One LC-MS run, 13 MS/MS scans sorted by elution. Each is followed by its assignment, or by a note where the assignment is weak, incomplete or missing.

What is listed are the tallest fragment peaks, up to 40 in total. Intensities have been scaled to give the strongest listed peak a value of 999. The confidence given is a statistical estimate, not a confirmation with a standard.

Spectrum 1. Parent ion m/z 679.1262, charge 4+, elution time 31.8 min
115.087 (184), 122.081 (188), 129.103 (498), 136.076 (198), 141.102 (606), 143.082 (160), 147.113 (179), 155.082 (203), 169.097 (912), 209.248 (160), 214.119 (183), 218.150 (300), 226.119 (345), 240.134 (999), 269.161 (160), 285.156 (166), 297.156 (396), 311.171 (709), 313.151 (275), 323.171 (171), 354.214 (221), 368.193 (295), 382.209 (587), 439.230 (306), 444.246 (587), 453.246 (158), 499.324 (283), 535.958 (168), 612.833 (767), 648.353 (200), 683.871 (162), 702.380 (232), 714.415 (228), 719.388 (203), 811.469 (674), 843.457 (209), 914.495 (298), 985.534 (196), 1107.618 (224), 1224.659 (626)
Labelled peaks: y1-H2O = 129.103 | y1 = 147.113 | internal AAA = 214.119 | y2 = 218.150 | internal GAP = 226.119 | internal APA = 240.134 | internal AAAA = 285.156 | internal GAPA = 297.156 | internal APAA = 311.171 | internal PSGA = 313.151 | internal PAAAA = 382.209 | y4 = 444.246 | b5 = 499.324 | y18(3+) = 535.958 | y13(2+) = 612.833 | y14(2+) = 648.353 | y15(2+) = 683.871 | y7 = 714.415 | y16(2+) = 719.388 | b9 = 811.469 | y8 = 843.457 | y9 = 914.495 | y10 = 985.534 | b13 = 1107.618 | y13 = 1224.659
Call: KLASVPSGAPAAGPAAAAPAAAAEAAKPEAK picked at isotope +1
Estimated confidence: 0.90
Molecular formula: C119H198N34O38
Protein match: Large ribosomal subunit protein P2 (BOX15_Mlig002575g3, A0A267EDL6)
Measured neutral mass: 2712.476 Da (M+1 peak)

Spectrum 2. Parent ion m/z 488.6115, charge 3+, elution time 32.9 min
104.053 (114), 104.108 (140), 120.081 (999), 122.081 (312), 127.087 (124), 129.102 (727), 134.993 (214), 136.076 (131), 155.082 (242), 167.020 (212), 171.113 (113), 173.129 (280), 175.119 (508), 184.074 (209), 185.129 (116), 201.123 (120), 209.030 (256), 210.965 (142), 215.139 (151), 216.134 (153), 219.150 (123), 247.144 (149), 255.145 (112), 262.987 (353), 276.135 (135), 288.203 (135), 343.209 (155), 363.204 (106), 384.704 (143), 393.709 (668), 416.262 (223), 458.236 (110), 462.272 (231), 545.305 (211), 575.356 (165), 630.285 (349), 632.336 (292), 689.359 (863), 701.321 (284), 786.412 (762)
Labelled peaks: immonium F = 120.081 | internal PG-CO = 127.087 | internal PG = 155.082 | y1 = 175.119 | internal IT = 215.139 | b2 = 216.134 | internal FV-CO = 219.150 | internal FV = 247.144 | y2 = 288.203 | b3 = 363.204 | y7-H2O(2+) = 384.704 | y7(2+) = 393.709 | y3 = 416.262 | b4 = 462.272 | y4 = 545.305 | b5 = 575.356 | y5 = 632.336 | y6 = 689.359 | y7 = 786.412
Call: SKFVITPGSEQIR picked at isotope +2
Estimated confidence: 0.99
Molecular formula: C65H108N18O20
Measured neutral mass: 1462.813 Da (M+2 peak)

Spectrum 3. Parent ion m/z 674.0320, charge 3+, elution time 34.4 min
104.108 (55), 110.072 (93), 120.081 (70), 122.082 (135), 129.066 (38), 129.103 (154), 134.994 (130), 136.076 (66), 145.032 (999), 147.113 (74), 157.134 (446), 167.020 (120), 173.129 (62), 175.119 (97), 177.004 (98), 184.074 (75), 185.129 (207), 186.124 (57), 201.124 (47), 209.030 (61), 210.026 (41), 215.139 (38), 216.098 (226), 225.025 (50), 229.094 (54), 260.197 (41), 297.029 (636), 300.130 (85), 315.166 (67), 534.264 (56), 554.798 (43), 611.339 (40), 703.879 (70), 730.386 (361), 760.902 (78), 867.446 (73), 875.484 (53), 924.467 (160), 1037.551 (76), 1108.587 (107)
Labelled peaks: immonium H = 110.072 | a2 = 157.134 | y1 = 175.119 | b2 = 185.129 | internal GAS = 216.098 | internal NGG = 229.094 | internal NGGA = 300.130 | internal TNV = 315.166 | y6 = 534.264 | y12(2+) = 554.798 | y13(2+) = 611.339 | y16(2+) = 703.879 | y8 = 730.386 | y17(2+) = 760.902 | y9 = 867.446 | y10 = 924.467 | y11 = 1037.551 | y12 = 1108.587
Call: AITNVNGGAIALGHPVGASGSR picked at isotope +1
Estimated confidence: 0.98
Molecular formula: C85H143N29O28
Measured neutral mass: 2019.074 Da (M+1 peak)

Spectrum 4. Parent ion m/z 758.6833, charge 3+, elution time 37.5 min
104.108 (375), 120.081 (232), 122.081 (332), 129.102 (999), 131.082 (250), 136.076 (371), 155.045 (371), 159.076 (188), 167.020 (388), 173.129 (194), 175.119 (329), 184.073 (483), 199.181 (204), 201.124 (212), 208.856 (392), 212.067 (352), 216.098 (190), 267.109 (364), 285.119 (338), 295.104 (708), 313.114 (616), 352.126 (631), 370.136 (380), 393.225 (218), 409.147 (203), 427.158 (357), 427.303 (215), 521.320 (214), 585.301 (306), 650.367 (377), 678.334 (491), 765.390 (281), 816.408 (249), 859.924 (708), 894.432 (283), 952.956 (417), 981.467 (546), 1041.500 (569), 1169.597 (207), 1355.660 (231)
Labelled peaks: immonium F = 120.081 | internal GT-CO = 131.082 | immonium Y = 136.076 | b2 = 155.045 | internal GT = 159.076 | internal SI-CO = 173.129 | y1 = 175.119 | a3 = 184.073 | internal SI = 201.124 | b3 = 212.067 | internal GTG = 216.098 | a4 = 285.119 | b4-H2O = 295.104 | b4 = 313.114 | b5-H2O = 352.126 | b5 = 370.136 | y3 = 393.225 | b6-H2O = 409.147 | b6 = 427.158 | y4 = 521.320 | y9(2+) = 585.301 | y5 = 650.367 | y11(2+) = 678.334 | y6 = 765.390 | y13(2+) = 816.408 | y14(2+) = 859.924 | y7 = 894.432 | y16(2+) = 952.956 | y17(2+) = 981.467 | y8 = 1041.500 | y9 = 1169.597 | y11 = 1355.660
Call: GN[-17.0265]GTGGESIYGEKFEDEKFAR
Estimated confidence: 0.75
Measured neutral mass: 2273.028 Da

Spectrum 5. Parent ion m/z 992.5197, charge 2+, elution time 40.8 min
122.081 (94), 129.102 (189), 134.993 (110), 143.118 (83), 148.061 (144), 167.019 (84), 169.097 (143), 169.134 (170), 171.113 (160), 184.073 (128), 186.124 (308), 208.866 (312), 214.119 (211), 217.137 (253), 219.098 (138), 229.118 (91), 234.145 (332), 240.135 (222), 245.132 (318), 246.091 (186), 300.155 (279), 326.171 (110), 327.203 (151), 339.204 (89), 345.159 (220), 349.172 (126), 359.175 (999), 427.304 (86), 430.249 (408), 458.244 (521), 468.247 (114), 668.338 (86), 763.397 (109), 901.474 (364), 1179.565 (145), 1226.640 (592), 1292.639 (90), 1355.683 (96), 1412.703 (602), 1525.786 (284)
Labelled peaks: y1-H2O = 129.102 | internal IG-CO = 143.118 | internal IG = 171.113 | internal NV-CO = 186.124 | internal NV = 214.119 | a2 = 217.137 | internal ID = 229.118 | y2 = 234.145 | b2 = 245.132 | internal MN = 246.091 | internal IGE = 300.155 | internal PID = 326.171 | internal NVI = 327.203 | internal MNV = 345.159 | y3 = 349.172 | b3 = 359.175 | a4 = 430.249 | b4 = 458.244 | internal PIDERG = 668.338 | y14(2+) = 763.397 | y8 = 901.474 | y11 = 1226.640 | y12 = 1355.683 | y13 = 1412.703 | y14 = 1525.786
Call: IMNVIGEPIDERGPIDSK picked at isotope +1
Estimated confidence: 0.99
Molecular formula: C85H143N23O29S
Measured neutral mass: 1983.025 Da (M+1 peak)

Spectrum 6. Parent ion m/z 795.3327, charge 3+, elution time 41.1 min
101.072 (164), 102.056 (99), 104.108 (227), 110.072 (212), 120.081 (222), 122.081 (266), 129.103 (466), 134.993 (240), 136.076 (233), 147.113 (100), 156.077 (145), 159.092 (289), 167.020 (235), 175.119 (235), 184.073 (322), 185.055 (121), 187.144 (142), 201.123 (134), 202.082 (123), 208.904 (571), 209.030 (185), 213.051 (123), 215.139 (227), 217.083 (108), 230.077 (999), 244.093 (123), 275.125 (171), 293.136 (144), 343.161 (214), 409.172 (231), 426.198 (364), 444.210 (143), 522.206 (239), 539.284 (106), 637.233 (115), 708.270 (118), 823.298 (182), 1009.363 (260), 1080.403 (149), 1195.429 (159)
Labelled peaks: immonium Q = 101.072 | immonium E = 102.056 | immonium H = 110.072 | y1 = 156.077 | immonium W = 159.092 | internal LT-CO = 187.144 | a2 = 202.082 | b2-NH3 = 213.051 | internal LT = 215.139 | internal SE = 217.083 | b2 = 230.077 | internal QD = 244.093 | y2-H2O = 275.125 | y2 = 293.136 | b3 = 343.161 | b4-H2O = 426.198 | b4 = 444.210 | y5 = 522.206 | b5-H2O = 539.284 | y6 = 637.233 | y7 = 708.270 | y8 = 823.298 | y10 = 1009.363 | y11 = 1080.403 | y12 = 1195.429
Call: DNLTLWTSEQDAGEDADGGDHH picked at isotope +1
Estimated confidence: 0.99
Molecular formula: C97H139N29O42
Protein match: 14-3-3 domain-containing protein (BOX15_Mlig017350g1, A0A267FUW4)
Measured neutral mass: 2382.976 Da (M+1 peak)

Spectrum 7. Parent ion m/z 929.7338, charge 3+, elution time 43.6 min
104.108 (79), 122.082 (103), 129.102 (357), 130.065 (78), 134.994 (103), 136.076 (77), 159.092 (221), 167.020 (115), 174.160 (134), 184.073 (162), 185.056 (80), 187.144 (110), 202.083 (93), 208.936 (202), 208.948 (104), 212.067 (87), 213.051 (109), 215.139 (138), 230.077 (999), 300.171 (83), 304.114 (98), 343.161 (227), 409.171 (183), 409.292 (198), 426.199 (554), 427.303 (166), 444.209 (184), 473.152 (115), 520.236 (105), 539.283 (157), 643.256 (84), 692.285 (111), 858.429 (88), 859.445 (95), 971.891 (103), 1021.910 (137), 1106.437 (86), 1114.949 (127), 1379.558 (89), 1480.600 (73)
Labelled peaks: immonium W = 159.092 | internal LT-CO = 187.144 | a2 = 202.083 | b2-H2O = 212.067 | b2-NH3 = 213.051 | internal LT = 215.139 | b2 = 230.077 | internal LW = 300.171 | internal TSD = 304.114 | b3 = 343.161 | b4-H2O = 426.199 | b4 = 444.209 | y5 = 520.236 | b5-H2O = 539.283 | y7 = 692.285 | y19(2+) = 1021.910 | y20-NH3(2+) = 1106.437 | y20(2+) = 1114.949 | y13 = 1379.558 | y14 = 1480.600
Call: DNLTLWTSDMQTGDEEKEGDKDSGN picked at isotope +2
Estimated confidence: 0.90
Molecular formula: C112H173N31O50S
Measured neutral mass: 2786.180 Da (M+2 peak)

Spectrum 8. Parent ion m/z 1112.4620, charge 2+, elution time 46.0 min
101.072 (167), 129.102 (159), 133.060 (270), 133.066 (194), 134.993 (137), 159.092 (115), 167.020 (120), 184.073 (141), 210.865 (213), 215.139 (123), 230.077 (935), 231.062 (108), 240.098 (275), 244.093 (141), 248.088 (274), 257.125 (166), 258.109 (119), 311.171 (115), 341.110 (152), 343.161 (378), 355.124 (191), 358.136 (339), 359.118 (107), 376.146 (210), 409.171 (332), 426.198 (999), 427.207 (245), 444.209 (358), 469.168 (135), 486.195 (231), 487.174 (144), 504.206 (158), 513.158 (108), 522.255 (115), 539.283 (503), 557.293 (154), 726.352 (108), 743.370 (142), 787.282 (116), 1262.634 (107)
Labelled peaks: immonium Q = 101.072 | y1 = 133.060 | immonium W = 159.092 | internal LT = 215.139 | b2 = 230.077 | y2-NH3 = 231.062 | internal EQ-H2O = 240.098 | internal QD = 244.093 | y2 = 248.088 | internal QQ = 257.125 | internal EQ = 258.109 | b3 = 343.161 | y3-H2O = 358.136 | y3-NH3 = 359.118 | y3 = 376.146 | b4-H2O = 426.198 | b4 = 444.209 | y4-H2O = 486.195 | y4-NH3 = 487.174 | y4 = 504.206 | b5-H2O = 539.283 | b5 = 557.293 | b6-NH3 = 726.352 | b6 = 743.370 | y7-H2O = 787.282
Call: DNLTLWTSEQGGDDGEQQDN picked at isotope +2
Estimated confidence: 0.90
Molecular formula: C89H132N26O41
Protein match: 14_3_3 domain-containing protein (A0A1I8II35)
Measured neutral mass: 2222.909 Da (M+2 peak)

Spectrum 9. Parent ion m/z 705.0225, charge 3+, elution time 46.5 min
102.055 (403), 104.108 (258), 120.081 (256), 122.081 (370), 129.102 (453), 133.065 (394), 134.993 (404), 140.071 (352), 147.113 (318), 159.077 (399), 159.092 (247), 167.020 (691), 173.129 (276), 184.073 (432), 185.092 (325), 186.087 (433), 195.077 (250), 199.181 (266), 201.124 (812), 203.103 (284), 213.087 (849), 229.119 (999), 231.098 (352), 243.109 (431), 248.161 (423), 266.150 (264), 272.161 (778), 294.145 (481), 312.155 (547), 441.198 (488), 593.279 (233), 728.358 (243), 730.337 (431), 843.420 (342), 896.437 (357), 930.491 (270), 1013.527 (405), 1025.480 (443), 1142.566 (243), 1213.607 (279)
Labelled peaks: a1 = 102.055 | y1-H2O = 129.102 | y1 = 147.113 | a2 = 203.103 | b2-H2O = 213.087 | b2 = 231.098 | y2 = 248.161 | b3-H2O = 312.155 | b4-H2O = 441.198 | y5 = 593.279 | y13(2+) = 728.358 | y6 = 730.337 | y7 = 843.420 | y9 = 1013.527 | y10 = 1142.566 | y11 = 1213.607
Call: ETVEVVNQAEGIIHDTETK picked at isotope +1
Estimated confidence: 0.99
Molecular formula: C89H146N24O35
Measured neutral mass: 2112.046 Da (M+1 peak)

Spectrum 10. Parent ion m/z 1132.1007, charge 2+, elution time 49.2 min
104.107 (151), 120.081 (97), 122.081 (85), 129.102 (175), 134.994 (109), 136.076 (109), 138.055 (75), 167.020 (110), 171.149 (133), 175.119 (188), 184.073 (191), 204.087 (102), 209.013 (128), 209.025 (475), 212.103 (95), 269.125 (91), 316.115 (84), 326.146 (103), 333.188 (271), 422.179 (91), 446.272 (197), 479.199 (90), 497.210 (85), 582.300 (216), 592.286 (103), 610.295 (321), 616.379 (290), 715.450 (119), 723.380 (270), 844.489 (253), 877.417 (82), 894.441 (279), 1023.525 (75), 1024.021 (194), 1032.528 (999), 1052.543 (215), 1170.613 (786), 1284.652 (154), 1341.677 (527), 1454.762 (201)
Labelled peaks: a2 = 171.149 | y1 = 175.119 | internal NP = 212.103 | internal GNP = 269.125 | internal NPN = 326.146 | y3 = 333.188 | y4 = 446.272 | y6 = 616.379 | y7 = 715.450 | y8 = 844.489 | y23-H2O(2+) = 1023.525 | y23-NH3(2+) = 1024.021 | y23(2+) = 1032.528 | y11 = 1170.613 | y12 = 1284.652 | y13 = 1341.677 | y14 = 1454.762
Call: VVPGGGGGGGLLGNPNDEVGLLGTR picked at isotope +1
Estimated confidence: 0.90
Molecular formula: C96H160N30O33
Measured neutral mass: 2262.187 Da (M+1 peak)

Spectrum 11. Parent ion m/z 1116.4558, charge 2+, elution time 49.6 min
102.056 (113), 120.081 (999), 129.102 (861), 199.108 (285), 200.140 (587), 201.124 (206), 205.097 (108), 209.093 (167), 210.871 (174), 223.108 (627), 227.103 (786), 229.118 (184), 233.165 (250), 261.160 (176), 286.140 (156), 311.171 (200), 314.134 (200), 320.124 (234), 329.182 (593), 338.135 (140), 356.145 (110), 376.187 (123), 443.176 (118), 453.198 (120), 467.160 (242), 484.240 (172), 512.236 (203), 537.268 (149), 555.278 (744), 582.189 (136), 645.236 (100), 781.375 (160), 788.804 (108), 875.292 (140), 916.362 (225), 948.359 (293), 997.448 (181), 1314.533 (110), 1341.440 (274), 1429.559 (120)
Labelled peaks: immonium E = 102.056 | immonium F = 120.081 | internal EP-CO = 199.108 | b2 = 200.140 | internal DL-CO = 201.124 | y2-H2O = 205.097 | internal EP-H2O = 209.093 | y2 = 223.108 | internal EP = 227.103 | internal DL = 229.118 | internal LF-CO = 233.165 | internal LF = 261.160 | b3-H2O = 311.171 | internal PES = 314.134 | internal GFD = 320.124 | b3 = 329.182 | internal EPE-H2O = 338.135 | internal EPE = 356.145 | internal FDL = 376.187 | internal EPES = 443.176 | internal EPEP = 453.198 | internal DM[+15.9949]GF = 467.160 | internal KEPE = 484.240 | b5-H2O = 537.268 | b5 = 555.278 | internal PESESD = 645.236 | b7 = 781.375 | b14(2+) = 788.804 | b17(2+) = 948.359 | b9 = 997.448 | b12 = 1314.533 | b13 = 1429.559
Call: AKEPEPESESDDDM[+15.9949]GFDLFG picked at isotope +1
Estimated confidence: 0.99
Molecular formula: C94H135N21O40S
Measured neutral mass: 2230.897 Da (M+1 peak)

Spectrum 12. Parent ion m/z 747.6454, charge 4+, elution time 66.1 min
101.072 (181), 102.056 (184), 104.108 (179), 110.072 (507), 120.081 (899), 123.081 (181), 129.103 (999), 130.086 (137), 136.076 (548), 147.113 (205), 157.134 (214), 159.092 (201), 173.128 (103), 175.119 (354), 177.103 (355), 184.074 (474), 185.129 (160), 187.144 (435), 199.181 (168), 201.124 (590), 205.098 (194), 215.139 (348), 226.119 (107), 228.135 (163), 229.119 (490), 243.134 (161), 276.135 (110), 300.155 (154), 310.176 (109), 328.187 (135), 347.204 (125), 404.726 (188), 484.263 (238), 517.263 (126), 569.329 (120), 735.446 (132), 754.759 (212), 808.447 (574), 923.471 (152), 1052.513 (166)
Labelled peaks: immonium Q = 101.072 | immonium E = 102.056 | immonium H = 110.072 | immonium F = 120.081 | immonium Y = 136.076 | internal AL-CO = 157.134 | y1 = 175.119 | internal GF-CO = 177.103 | internal AL = 185.129 | a2 = 201.124 | internal GF = 205.098 | internal LE-CO = 215.139 | internal PQ = 226.119 | internal VQ = 228.135 | b2 = 229.119 | internal LE = 243.134 | internal GFA = 276.135 | b3-H2O = 310.176 | b3 = 328.187 | y3 = 347.204 | y7(2+) = 404.726 | y4 = 484.263 | b5 = 569.329 | y7 = 808.447 | y8 = 923.471 | y9 = 1052.513
Call: DLVQLLYETALLSSGFALEDPQVHATR picked at isotope +1
Estimated confidence: 0.90
Molecular formula: C134H212N34O43
Measured neutral mass: 2986.552 Da (M+1 peak)

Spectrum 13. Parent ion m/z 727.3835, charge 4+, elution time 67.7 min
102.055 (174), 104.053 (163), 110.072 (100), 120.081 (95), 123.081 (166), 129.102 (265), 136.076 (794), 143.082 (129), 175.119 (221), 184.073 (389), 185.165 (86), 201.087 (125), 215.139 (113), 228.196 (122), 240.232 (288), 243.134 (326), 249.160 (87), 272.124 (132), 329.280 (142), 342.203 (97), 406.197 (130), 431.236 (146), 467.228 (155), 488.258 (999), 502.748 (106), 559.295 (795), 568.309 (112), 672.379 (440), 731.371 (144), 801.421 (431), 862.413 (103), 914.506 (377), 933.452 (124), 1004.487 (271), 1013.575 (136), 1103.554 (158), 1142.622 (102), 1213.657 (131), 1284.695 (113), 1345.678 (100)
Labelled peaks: immonium E = 102.055 | immonium M = 104.053 | a2 = 129.102 | immonium Y = 136.076 | internal AA = 143.082 | y1 = 175.119 | internal AE = 201.087 | internal LE-CO = 215.139 | internal LE = 243.134 | internal AAE = 272.124 | internal VLE = 342.203 | internal LEY = 406.197 | y4 = 431.236 | y5 = 488.258 | y6 = 559.295 | b7 = 568.309 | y7 = 672.379 | b8 = 731.371 | y8 = 801.421 | b9 = 862.413 | y9 = 914.506 | b10 = 933.452 | b11 = 1004.487 | y10 = 1013.575 | b12 = 1103.554 | y11 = 1142.622 | y12 = 1213.657 | y13 = 1284.695 | b14 = 1345.678
Call: VGAGSPVYMAAVLEYLAAEVLELAGNAAR picked at isotope +1
Estimated confidence: 0.99
Molecular formula: C130H209N33O40S
Measured neutral mass: 2905.505 Da (M+1 peak)

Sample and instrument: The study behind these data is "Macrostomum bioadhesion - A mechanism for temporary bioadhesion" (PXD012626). The sample originates from Macrostomum lignano. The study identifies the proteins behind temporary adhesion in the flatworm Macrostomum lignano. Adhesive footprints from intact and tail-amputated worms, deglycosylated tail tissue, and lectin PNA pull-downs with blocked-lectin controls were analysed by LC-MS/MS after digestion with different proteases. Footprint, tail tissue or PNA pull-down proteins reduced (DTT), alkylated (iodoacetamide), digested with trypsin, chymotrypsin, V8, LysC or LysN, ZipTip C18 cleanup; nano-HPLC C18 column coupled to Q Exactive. The sample: strain: DV1. Protease used: trypsin. The peptide ions were fragmented by HCD; the mass spectrometer was Q Exactive.